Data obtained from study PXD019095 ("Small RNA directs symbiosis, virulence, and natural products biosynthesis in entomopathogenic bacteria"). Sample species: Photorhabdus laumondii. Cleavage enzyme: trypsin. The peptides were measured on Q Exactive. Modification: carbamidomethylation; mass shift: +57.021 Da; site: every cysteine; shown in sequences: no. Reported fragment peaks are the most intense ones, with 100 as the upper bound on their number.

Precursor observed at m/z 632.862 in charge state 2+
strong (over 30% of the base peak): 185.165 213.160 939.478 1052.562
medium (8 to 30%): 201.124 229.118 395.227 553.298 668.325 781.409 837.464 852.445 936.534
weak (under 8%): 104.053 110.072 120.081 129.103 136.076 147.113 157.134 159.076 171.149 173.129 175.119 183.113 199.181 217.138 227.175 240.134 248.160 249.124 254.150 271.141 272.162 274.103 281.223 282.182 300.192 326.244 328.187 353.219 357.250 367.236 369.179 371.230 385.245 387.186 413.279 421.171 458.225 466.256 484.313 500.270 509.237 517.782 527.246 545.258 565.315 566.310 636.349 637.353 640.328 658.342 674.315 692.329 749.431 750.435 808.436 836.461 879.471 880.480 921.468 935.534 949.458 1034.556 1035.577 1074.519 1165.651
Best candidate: VILSAIDSAFTK
Confidence in the match: confident
Modifications: none
Molecular formula: C58H97N13O18
Calculated mass: 1263.7075 Da
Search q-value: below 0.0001
Source protein: Phospholipase (GPY51_04505, A0A6L9JGH1)
Location: 82-93
Protein's organism: Photorhabdus laumondii
Order not fixed by the main ion series: S8-A9
Peak annotations: 120.08 -> imm F; 129.10 -> y(1)-H2O; 147.11 -> y(1); 159.08 -> int. SA; 173.13 -> int. LS-CO; 183.11 -> int. LS-H2O; 185.17 -> a(2); 199.18 -> int. IL-CO; 201.12 -> int. LS; 213.16 -> b(2); 227.18 -> int. IL; 248.16 -> y(2); 249.12 -> int. FT; 254.15 -> int. LSA-H2O; 272.16 -> int. LSA; 274.10 -> int. DSA; 326.24 -> b(3); 385.25 -> int. ILSA; 387.19 -> int. SAID; 395.23 -> y(3); 413.28 -> b(4); 421.17 -> int. DSAF; 484.31 -> b(5); 517.78 -> y(10)-H2O++; 553.30 -> y(5); 668.33 -> y(6); 781.41 -> y(7); 852.45 -> y(8); 921.47 -> y(9)-H2O; 939.48 -> y(9); 1034.56 -> y(10)-H2O; 1052.56 -> y(10); 1165.65 -> y(11)
Probable co-eluting peptide: DLVVSLAYQVR/2 at m/z 631.86, with 175.12 -> y(1); 229.12 -> b(2); 328.19 -> b(3); 565.32 -> y(4); 636.35 -> y(5); 749.43 -> y(6); 836.46 -> y(7); 935.53 -> y(8)